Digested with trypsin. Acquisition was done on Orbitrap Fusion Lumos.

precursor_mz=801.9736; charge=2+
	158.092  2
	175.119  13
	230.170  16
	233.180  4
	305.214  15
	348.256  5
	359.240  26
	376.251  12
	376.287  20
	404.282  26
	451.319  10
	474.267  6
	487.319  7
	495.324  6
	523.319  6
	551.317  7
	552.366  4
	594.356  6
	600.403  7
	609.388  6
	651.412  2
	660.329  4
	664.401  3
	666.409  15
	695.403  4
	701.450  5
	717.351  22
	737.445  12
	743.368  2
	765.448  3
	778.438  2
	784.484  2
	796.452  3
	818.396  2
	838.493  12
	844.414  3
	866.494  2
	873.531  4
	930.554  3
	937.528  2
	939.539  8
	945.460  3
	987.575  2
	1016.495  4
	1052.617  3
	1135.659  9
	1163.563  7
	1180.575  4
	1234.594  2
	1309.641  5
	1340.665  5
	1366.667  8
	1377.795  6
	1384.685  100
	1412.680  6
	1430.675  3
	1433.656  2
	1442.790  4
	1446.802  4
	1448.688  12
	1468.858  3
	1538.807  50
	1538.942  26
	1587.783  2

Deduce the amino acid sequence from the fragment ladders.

Since the precursor at m/z 801.9736 has charge 2+, its neutral mass is 1601.933 Da.

The y ions, taken from the C-terminus, build up from water plus a proton (19.018):
y1 451.319: +432.301 = K(+304.21)
y2 552.366: +101.047 = T
y3 609.388: +57.022 = G
y4 666.409: +57.021 = G
y5 737.445: +71.036 = A
y6 838.493: +101.048 = T
y7 939.539: +101.046 = T
y8 1052.617: +113.078 = L/I
Mass difference, last y ion to MH+: 550.32 = perhaps M(+15.99) + V, after taking off the terminal +304.21 (order unknown)

b ladder from the N-terminus, baseline proton = 1.007:
b1 404.282: +403.275 = V with the terminal +304.21
b2 551.317: +147.035 = M(+15.99)
b3 664.401: +113.084 = L/I
b4 765.448: +101.047 = T
b5 866.494: +101.046 = T
b6 937.528: +71.034 = A

Peptide match [TMTpro]-VM[Oxidation]LTTAGGTK[TMTpro]; calc. mass 1601.931 Da. The masses do not tell L from I, so that choice is not read from the ladders.

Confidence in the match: 99%
Assignments: 305.214: cleaved tag; 376.287: a1; 404.282: b1; 451.319: y1; 487.319: b2-64; 523.319: a2; 551.317: b2; 552.366: y2; 600.403: b3-64; 609.388: y3; 664.401: b3; 666.409: y4; 701.450: b4-64; 737.445: y5; 765.448: b4; 838.493: y6; 866.494: b5; 873.531: b6-64; 930.554: b7-64; 937.528: b6; 939.539: y7; 987.575: b8-64; 1052.617: y8; 1135.659: y9-64